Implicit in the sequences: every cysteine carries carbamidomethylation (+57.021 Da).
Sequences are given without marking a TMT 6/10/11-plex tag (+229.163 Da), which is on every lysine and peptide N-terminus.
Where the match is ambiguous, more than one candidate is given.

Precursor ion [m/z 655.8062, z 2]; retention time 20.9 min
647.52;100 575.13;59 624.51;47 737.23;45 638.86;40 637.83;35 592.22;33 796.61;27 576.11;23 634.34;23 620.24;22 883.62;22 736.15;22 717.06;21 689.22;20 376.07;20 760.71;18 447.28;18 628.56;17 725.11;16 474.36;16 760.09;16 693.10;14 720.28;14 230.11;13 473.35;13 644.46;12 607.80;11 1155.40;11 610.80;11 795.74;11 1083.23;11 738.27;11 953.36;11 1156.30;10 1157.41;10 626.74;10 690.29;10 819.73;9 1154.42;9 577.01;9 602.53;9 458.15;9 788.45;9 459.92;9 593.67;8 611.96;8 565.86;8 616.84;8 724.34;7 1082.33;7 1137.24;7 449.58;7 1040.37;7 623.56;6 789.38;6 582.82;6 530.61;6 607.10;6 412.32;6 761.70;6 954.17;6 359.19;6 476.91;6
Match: ETDNVCGMR, probability 0.90
Modifications: only the fixed ones; Chemical formula: C48[13C]4H88N15[15N]O19S2; Calculated monoisotopic mass: 1309.5958 Da; Species: Mus musculus; Observed mass: 1309.598 Da; Stretches of unproven order: C6-R9
Peak labels: b1 (359.19), b2 (459.92), y8(2+) (476.91), b3 (575.13), b3 iso1 (576.11), p-NH3(2+) (647.52), b4 (689.22), b4 iso1 (690.29), y6 (736.15), b5 (788.45)

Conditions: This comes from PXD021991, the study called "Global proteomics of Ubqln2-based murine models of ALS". Organisms in this study: Homo sapiens and Mus musculus. Sample conditions: material: hippocampus; tmt channels: Ubqln2 knockout and wild type littermates mixed; method: TMT10-plex SPS-MS3, Orbitrap Fusion; fraction: 5. The peptides result from digestion with trypsin. Spectra were acquired by CID fragmentation. MS2 resolution: low (0.5 m/z tolerance).